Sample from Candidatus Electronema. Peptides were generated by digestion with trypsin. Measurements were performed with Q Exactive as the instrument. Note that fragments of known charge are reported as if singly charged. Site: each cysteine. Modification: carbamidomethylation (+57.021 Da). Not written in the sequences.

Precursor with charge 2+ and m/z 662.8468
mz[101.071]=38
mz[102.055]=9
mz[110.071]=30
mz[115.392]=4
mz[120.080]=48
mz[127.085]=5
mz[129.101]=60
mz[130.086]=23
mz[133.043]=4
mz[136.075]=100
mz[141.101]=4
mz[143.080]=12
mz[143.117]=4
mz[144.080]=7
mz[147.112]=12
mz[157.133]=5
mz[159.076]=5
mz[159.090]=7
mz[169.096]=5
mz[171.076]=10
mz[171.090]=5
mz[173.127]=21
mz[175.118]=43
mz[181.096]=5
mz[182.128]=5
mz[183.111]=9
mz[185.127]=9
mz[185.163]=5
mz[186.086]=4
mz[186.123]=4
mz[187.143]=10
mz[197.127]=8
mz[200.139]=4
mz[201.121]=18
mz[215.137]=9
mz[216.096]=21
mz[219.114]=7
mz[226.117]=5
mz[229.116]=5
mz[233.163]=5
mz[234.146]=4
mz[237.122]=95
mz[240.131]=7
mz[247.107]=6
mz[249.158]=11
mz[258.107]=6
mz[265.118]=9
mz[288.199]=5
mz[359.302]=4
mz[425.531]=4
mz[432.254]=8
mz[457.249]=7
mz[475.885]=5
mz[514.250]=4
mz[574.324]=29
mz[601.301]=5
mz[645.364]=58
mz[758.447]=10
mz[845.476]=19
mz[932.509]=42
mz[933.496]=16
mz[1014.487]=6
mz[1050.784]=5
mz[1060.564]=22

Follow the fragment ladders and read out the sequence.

The neutral mass of the precursor (m/z 662.8468, 2+) is 1323.679 Da.

From a start of water plus a proton (19.018), the y ions read from the C-terminal end:
y1 175.118: +156.100 = R
y(n) 432.254: +257.136 = a gap that could be A + W, or E + K, or R + T
y(n) 574.324: +142.070 = perhaps A + A
y(n) 645.364: +71.040 = A
y(n) 758.447: +113.083 = L/I
y(n) 845.476: +87.029 = S
y(n) 932.509: +87.033 = S
y(n) 1060.564: +128.055 = Q
From the final y ion to the whole peptide (MH+): 264.12 = a gap that could be T + Y

From these steps alone: [264.12 Da]QSSLA[142.070 Da][257.136 Da]R. L is written for L/I.

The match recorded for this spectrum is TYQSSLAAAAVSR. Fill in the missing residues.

Gap 264.12 -> TY (264.111)
Gap 142.070 -> AA (142.074)
Gap 257.136 -> AVS (257.138)
Its calculated mass is 1323.678 Da, and the precursor gives 1323.679.

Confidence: very strong
Assigned peaks: 101.07 (immonium Q), 136.08 (immonium Y), 143.08 (internal-AA), 157.13 (internal-LA-CO), 173.13 (internal-SL-CO), 175.12 (y1), 183.11 (internal-SL-H2O), 185.13 (internal-LA), 201.12 (internal-SL), 216.10 (internal-QS), 237.12 (a2), 247.11 (b2-H2O), 265.12 (b2), 432.25 (y4), 574.32 (y6), 645.36 (y7), 758.45 (y8), 845.48 (y9), 932.51 (y10), 1060.56 (y11)